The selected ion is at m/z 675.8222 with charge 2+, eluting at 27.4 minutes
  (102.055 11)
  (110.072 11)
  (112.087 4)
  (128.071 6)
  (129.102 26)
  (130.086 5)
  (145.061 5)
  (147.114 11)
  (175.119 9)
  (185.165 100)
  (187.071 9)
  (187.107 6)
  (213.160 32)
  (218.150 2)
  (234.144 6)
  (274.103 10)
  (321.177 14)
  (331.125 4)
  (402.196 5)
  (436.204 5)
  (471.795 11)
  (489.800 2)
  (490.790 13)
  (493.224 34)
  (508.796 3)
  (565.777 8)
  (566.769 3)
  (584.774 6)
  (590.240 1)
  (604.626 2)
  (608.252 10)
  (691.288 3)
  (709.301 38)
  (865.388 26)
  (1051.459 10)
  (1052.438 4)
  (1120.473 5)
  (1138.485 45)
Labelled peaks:
m/z 147.114: y1
m/z 234.144: y2
m/z 321.177: y3
m/z 436.204: y4
m/z 493.224: y5
m/z 608.252: y6
m/z 709.301: y7
m/z 865.388: y9
m/z 1051.459: y11
m/z 1138.485: y12
m/z 213.160: b2
m/z 129.102: y1-H2O
m/z 130.086: y1-NH3
m/z 590.240: y6-H2O
m/z 691.288: y7-H2O
m/z 1120.473: y12-H2O
m/z 185.165: a2
m/z 145.061: int(SG)
m/z 187.071: int(GE)
m/z 187.107: int(VS)
m/z 274.103: int(SGE)
m/z 331.125: int(SGEG)
m/z 102.055: Imm-E
Assignment: IVSGEGVTDGDSSK
Certainty: 99%
Alternatives: n/a
Modified residues: none; Calculated mass: 1349.6311 Da; Precursor mass error: -0.9 ppm; Intensity explained: 82%; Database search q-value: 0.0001; Measured neutral mass: 1349.630 Da; Residues the ladder does not order: I1-V2, G4-E5, G6-V7

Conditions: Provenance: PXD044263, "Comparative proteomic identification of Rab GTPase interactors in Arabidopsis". Organism: Arabidopsis thaliana. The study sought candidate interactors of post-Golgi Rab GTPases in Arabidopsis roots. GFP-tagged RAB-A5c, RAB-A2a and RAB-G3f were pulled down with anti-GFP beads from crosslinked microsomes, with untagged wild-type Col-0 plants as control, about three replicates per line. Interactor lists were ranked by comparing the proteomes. The sample: strain: Col-0; material: roots; treatment: naphthyl acetic acid; dose: 5 µM; time: 3 days after treatment (17 days growth); medium: 0.3x Murashige and Skoog, 1% sucrose, liquid; extract: anti-GFP co-immunoprecipitation of crosslinked microsomes. The protease here was trypsin. The instrument in this experiment was Q Exactive.